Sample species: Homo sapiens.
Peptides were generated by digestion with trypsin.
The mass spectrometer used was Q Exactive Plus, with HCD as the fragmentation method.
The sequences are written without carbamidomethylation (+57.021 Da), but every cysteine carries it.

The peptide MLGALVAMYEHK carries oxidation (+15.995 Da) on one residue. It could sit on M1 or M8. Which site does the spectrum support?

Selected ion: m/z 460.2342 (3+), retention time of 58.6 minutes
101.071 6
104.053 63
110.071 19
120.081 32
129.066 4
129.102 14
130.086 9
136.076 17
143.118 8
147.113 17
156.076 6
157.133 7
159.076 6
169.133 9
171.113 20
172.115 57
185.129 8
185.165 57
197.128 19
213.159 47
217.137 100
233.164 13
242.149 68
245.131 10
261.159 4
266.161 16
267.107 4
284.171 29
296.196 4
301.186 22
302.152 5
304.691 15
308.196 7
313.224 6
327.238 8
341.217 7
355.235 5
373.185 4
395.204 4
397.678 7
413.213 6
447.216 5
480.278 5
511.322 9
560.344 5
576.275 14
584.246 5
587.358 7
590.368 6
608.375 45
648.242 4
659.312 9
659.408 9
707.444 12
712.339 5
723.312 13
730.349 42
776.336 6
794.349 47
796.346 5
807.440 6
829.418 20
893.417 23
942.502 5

The observation of y5 at 723.312, y6 at 794.349 and y7 at 893.417 is consistent with M8 and inconsistent with M1. The residue carrying it is M8: MLGALVAM(+15.99)YEHK.

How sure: secure, 99%
Fragment assignments: {"217.14": "a2", "242.15": "internal-LGA", "104.05": "immonium M", "794.35": "y6", "730.35": "y6-CH4SO", "284.17": "y2", "893.42": "y7", "829.42": "y7-CH4SO", "110.07": "immonium H", "136.08": "immonium Y", "147.11": "y1", "266.16": "y2-H2O", "129.10": "y1-H2O", "576.28": "y4", "723.31": "y5", "245.13": "b2", "130.09": "y1-NH3", "659.31": "y5-CH4SO", "397.68": "y6 2+", "341.22": "internal-GALV", "413.21": "y3", "776.34": "y6-H2O", "942.50": "y8-CH4SO", "302.15": "b3", "447.22": "y7 2+", "355.24": "internal-LGAL", "395.20": "y3-H2O", "373.19": "b4"}